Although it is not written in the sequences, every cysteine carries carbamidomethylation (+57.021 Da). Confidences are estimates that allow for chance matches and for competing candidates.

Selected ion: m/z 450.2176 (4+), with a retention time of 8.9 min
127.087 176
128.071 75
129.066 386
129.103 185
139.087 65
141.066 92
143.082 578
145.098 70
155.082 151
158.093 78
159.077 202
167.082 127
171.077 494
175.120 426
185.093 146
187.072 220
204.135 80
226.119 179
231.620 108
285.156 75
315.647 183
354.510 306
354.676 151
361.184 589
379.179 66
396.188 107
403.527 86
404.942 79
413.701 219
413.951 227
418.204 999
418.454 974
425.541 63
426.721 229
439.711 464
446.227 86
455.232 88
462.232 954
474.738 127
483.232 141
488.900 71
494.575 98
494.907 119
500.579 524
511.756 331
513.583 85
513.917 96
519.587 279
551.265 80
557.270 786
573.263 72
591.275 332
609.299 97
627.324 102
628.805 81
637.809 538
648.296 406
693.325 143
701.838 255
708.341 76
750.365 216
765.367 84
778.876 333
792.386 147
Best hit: no reliable match

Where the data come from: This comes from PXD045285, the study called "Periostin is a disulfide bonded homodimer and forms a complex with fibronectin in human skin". Species: Homo sapiens. Sample conditions: material: skin; fraction: upper gel band. The protease used was trypsin. The instrument was Orbitrap Eclipse, and the fragmentation method was HCD.